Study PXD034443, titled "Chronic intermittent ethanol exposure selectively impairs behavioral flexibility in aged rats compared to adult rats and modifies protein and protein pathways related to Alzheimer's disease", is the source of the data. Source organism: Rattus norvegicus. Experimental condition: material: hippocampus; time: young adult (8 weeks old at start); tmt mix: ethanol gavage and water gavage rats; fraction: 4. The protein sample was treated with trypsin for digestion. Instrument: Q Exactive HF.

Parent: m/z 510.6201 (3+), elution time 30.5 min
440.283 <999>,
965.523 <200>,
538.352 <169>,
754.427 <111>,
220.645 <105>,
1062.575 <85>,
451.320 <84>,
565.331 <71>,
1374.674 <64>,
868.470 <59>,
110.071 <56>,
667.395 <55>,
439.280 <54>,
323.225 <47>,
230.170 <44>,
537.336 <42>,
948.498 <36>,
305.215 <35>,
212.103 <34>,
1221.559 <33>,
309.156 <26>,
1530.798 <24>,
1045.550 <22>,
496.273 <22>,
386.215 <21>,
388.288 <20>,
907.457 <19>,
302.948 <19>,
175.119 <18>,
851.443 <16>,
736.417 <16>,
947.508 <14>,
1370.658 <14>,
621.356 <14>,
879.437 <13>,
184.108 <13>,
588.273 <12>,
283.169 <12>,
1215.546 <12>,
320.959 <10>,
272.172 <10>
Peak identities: y1+ +K(tmtpro) 451.320, y2+ +S 538.352, y3+ +E 667.395, y4+ +S 754.427, y5+ +N 868.470, y6+ +P 965.523, y7+ +P 1062.575, b2+ +(tmtpro)-YP 565.331, y4-H2O+ 736.417, y5-NH3+ 851.443, y6-H2O+ 947.508, y6-NH3+ 948.498, y7-NH3+ 1045.550, a1+ 440.283, a2+ 537.336, int. PN-CO 184.108, int. PN 212.103, int. PPN 309.156, cleaved tag 305.215
What it could be:
1) (tmtpro)-YPPNSESK(tmtpro) (confidence 99%)
Modified residues: a TMTpro tag on the N-terminus and a TMTpro tag on K8 | Theoretical neutral mass: 1528.8383 Da | Cleavages seen: 7 of 7 | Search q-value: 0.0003 | Protein match: Aldehyde dehydrogenase family 3 member A2 (Aldh3a2, P30839) | Location: 440-447 | Measured neutral mass: 1528.838 Da